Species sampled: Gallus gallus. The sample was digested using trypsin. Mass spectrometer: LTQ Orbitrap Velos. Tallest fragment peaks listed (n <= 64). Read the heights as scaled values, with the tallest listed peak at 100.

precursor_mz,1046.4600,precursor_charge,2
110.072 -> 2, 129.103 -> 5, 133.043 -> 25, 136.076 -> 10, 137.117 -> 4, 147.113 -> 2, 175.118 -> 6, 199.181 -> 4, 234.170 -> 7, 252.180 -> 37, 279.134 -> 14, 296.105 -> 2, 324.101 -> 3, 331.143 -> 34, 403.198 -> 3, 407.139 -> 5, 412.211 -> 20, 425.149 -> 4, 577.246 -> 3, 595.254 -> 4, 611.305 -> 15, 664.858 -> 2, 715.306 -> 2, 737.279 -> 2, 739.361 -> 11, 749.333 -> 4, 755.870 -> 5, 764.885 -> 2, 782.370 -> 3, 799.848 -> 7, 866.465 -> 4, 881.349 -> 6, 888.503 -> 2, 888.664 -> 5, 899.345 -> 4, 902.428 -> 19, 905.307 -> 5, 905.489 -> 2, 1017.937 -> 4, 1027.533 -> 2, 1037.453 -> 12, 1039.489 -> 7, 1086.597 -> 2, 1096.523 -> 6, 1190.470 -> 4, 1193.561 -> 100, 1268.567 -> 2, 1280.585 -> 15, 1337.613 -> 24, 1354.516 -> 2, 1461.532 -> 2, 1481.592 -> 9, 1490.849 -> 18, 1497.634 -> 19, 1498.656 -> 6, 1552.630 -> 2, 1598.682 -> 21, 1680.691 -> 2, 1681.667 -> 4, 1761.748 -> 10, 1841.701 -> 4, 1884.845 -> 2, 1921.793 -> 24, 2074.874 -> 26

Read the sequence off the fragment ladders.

A neutral mass of 2090.905 Da follows from the precursor at m/z 1046.4600 with charge 2+.

y ions read from the C-terminal end; the starting point is water plus a proton (19.018):
y 252.180: +233.162 = unidentified residues
y 412.211: +160.031 = C(+57.02)
y 611.305: +199.094 = tentatively A + Q, order unknown
y 739.361: +128.056 = Q
y 902.428: +163.067 = Y
y 1039.489: +137.061 = H
y 1193.561: +154.072 = tentatively G + P, order unknown
y 1280.585: +87.024 = S
y 1337.613: +57.028 = G
y 1497.634: +160.021 = C(+57.02)
y 1598.682: +101.048 = T
y 1761.748: +163.066 = Y
y 1921.793: +160.045 = C(+57.02)
Gap between the last y ion and the whole peptide (MH+): 170.12 = tentatively A + V, or G + L/I, order unknown

Reading the b ions from the N-terminus, with a proton (1.007) as the start:
b 331.143: +330.136 = unidentified residues
b 595.254: +264.111 = tentatively T + Y, order unknown
b 899.345: +304.091 = unidentified residues
b 1190.470: +291.125 = tentatively Q + Y, order unknown
b 1481.592: +291.122 = tentatively Q + Y, order unknown
b 1552.630: +71.038 = A
b 1680.691: +128.061 = Q
Difference between MH+ less water and the last b ion: 393.21 = unidentified residues

Partial sequence: [170.12 Da]C[Carbamidomethyl]YTC[Carbamidomethyl]GS[154.072 Da]HYQAQC[Carbamidomethyl][233.162 Da].

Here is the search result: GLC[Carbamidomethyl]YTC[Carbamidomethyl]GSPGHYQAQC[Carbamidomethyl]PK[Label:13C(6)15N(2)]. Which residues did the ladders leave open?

GL accounts for the 170.12 gap (calc. 170.106).
PG accounts for the 154.072 gap (calc. 154.074).
PK[Label:13C(6)15N(2)] accounts for the 233.162 gap (calc. 233.162).
Total: 2090.885 Da calculated, 2090.905 Da from the precursor.

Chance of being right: 90%
Matched peaks: y2 (252.18), y3 (412.21), y5 (611.31), y6 (739.36), y7 (902.43), y8 (1039.49), y10 (1193.56), y11 (1280.59), y12 (1337.61), y13 (1497.63), y13++ (749.33), y14 (1598.68), y14++ (799.85), y15 (1761.75), y16 (1921.79), y17++ (1017.94), b3 (331.14), b5 (595.25), b8 (899.35), b11 (1190.47), b13 (1481.59), b14 (1552.63), b15 (1680.69), y1-H2O (137.12), y2-H2O (234.17), b5-H2O (577.25), b6-H2O (737.28), p-H2O++ (1037.45), int(C[Carbamidomethyl]Y-CO) (296.11), int(C[Carbamidomethyl]Y) (324.10), int(C[Carbamidomethyl]YT-H2O) (407.14), int(C[Carbamidomethyl]YT) (425.15), imm. H (110.07), imm. C(cam) (133.04), imm. Y (136.08)